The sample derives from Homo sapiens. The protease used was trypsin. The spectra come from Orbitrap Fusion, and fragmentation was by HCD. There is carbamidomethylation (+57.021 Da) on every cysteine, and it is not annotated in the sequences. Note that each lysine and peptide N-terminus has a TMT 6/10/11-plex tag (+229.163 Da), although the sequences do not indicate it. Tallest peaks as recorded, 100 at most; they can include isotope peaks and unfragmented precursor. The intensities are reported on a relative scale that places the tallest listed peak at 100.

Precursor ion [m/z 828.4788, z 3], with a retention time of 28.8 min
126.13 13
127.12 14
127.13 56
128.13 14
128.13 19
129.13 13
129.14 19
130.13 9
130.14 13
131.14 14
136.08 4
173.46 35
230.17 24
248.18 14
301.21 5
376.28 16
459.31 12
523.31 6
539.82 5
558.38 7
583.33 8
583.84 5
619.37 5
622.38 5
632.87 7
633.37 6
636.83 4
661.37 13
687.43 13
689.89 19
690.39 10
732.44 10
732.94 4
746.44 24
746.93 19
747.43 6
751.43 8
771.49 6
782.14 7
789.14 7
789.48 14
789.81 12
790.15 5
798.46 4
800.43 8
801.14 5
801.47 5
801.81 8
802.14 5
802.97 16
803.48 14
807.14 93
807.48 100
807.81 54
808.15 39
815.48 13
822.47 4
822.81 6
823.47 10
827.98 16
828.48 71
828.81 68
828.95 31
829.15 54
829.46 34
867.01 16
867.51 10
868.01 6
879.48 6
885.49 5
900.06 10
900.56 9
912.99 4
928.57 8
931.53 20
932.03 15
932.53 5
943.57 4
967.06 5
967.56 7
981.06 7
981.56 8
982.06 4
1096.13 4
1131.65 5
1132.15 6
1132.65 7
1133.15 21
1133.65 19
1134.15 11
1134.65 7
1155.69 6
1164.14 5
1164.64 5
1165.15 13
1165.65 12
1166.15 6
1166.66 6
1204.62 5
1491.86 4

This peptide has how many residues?
17 residues.

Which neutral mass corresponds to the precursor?
2482.415 Da, obtained as 3 × (m/z − 1.00728).

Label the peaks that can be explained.
y1 +K (376.28) | y2 +M(+15.99) (523.31) | y3 +V (622.38) | y4 +E (751.43) | y5 +Q (879.48) | b1 +A (301.21) | b6^2+ (539.82) | b7^2+ +S (583.33) | b8^2+ +V (632.87) | b9^2+ +G (661.37) | b10^2+ +G (689.89) | b11 +L (1491.86) | b11^2+ (746.44) | b12^2+ +L (802.97) | b13^2+ +Q (867.01) | b14^2+ +E (931.53) | b15^2+ +V (981.06) | y2-64 (459.31) | y3-64 (558.38) | y4-64 (687.43) | y5-64 (815.48) | y6-64 (928.57) | y9-64 (1155.69) | precursor-64^3+ (807.14) | precursor-18^3+ (822.47) | precursor^3+ (828.48) | Y immonium (136.08) | whole tag (230.17) | reporter (126.13) | reporter (127.12) | reporter (127.13) | reporter (128.13) | reporter (128.13) | reporter (129.13) | reporter (129.14) | reporter (130.13) | reporter (130.14) | reporter (131.14) | b7^2+ isotope (583.84) | b8^2+ isotope (633.37) | b10^2+ isotope (690.39) | b11^2+ isotope (746.93) | b11^2+ 2nd isotope (747.43) | b12^2+ isotope (803.48) | precursor-64^3+ isotope (807.48) | precursor-64^3+ 2nd isotope (807.81) | precursor-64^3+ 3rd isotope (808.15) | precursor-18^3+ isotope (822.81) | precursor^3+ isotope (828.81) | precursor^3+ 2nd isotope (829.15) | b13^2+ isotope (867.51) | b13^2+ 2nd isotope (868.01) | b14^2+ isotope (932.03) | b14^2+ 2nd isotope (932.53) | b15^2+ isotope (981.56) | b15^2+ 2nd isotope (982.06)

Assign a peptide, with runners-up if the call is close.
AAEKGYSVGGLLQEVM(+15.99)K [almost certain, 99%]

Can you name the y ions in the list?
y1, y2, y3, y4 and y5.

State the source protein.
A-kinase anchor protein 4 (AKAP4, Q5JQC9), residues 811 to 827.

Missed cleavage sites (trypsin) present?
Yes: after K4 (1 in all).